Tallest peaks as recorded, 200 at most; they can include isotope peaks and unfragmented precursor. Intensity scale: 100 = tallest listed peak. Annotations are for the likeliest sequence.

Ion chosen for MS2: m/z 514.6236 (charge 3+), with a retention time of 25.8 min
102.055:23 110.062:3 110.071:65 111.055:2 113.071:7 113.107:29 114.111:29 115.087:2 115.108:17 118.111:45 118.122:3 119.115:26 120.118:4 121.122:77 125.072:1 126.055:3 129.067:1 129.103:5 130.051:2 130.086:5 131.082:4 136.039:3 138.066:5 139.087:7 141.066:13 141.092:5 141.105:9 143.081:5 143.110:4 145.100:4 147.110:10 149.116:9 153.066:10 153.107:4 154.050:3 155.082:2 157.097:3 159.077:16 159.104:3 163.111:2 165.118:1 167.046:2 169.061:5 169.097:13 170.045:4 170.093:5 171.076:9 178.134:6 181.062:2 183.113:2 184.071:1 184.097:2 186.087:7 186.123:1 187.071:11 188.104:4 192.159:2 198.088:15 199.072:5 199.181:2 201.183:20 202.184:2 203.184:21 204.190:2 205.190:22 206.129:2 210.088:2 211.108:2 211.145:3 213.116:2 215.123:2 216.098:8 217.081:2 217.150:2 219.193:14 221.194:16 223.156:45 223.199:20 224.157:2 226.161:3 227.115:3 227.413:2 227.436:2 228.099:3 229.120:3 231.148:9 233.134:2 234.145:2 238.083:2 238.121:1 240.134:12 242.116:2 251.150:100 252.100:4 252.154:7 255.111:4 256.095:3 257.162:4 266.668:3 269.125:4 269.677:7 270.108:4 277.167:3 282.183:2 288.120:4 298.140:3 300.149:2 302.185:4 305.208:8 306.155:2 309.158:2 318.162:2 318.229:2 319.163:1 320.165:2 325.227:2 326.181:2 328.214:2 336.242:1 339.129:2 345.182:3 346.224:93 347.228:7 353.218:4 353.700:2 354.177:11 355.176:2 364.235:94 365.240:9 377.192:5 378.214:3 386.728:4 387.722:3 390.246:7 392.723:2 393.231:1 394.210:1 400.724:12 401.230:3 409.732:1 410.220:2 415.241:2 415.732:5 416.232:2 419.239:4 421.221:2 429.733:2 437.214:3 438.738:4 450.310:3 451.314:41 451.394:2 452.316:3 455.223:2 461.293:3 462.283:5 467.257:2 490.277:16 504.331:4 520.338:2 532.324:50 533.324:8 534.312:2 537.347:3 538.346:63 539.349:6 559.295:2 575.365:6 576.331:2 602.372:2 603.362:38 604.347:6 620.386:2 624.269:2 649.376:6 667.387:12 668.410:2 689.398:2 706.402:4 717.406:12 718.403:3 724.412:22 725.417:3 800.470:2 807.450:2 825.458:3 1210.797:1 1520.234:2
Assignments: 451.314 y1+ +K[iTRAQ8plex] | 226.161 y1++ | 538.346 y2+ +S | 269.677 y2++ | 667.387 y3+ +E | 724.412 y4+ +G | 825.458 y5+ +T | 251.150 b2+ +HL | 364.235 b3+ +I | 461.293 b4+ +P | 231.148 b4++ | 532.324 b5+ +A | 266.668 b5++ | 603.362 b6+ +A | 302.185 b6++ | 717.406 b7+ +N | 409.732 b8++ +T | 520.338 y2-H2O+ | 649.376 y3-H2O+ | 706.402 y4-H2O+ | 353.700 y4-H2O++ | 807.450 y5-H2O+ | 346.224 b3-H2O+ | 400.724 b8-H2O++ | 429.733 b9-NH3++ | 223.156 a2+ | 336.242 a3+ | 504.331 a5+ | 575.365 a6+ | 115.087 int(AA-CO) | 131.082 int(TG-CO) | 141.066 int(TG-H2O) | 143.081 int(AA) | 159.077 int(TG) | 169.061 int(GE-H2O) | 169.097 int(PA) | 186.087 int(AN) | 187.071 int(GE) | 188.104 int(NT-CO) | 198.088 int(NT-H2O) | 199.072 int(ES-H2O) | 211.145 int(IP) | 216.098 int(NT) | 217.081 int(ES) | 240.134 int(PAA) | 270.108 int(TGE-H2O) | 282.183 int(IPA) | 288.120 int(TGE) | 353.218 int(IPAA) | 354.177 int(PAAN) | 455.223 int(PAANT) | 102.055 immonium E | 110.071 immonium H | 113.107 reporter | 114.111 reporter | 115.108 reporter | 118.111 reporter | 118.122 reporter | 119.115 reporter | 120.118 reporter | 121.122 reporter | 224.157 a2+ isotope | 252.154 b2+ isotope | 347.228 b3-H2O+ isotope | 365.240 b3+ isotope | 452.316 y1+ isotope | 533.324 b5+ isotope | 539.349 y2+ isotope | 718.403 b7+ isotope | 725.417 y4+ isotope
Plausible peptides:
1) HLIPAANTGESK[iTRAQ8plex] (firm, 99%)
Modifications: an iTRAQ 8-plex tag on K12
Molecular formula: C60[13C]7H112N19[15N]O21
Precursor error: -1.7 ppm
Matched intensity: 71%
Cleavages seen: 10 of 11
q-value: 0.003

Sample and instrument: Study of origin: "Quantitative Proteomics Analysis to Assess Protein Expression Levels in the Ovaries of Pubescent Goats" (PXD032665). Sample origin: Capra hircus. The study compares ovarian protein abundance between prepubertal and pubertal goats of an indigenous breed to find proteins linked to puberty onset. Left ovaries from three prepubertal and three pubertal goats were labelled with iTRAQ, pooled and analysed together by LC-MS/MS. The sample: strain: Anhui white goat; material: ovary; itraq mix: prepubertal and pubertal ovaries. The proteins were cleaved with trypsin. Mass spectrometer: Q Exactive HF.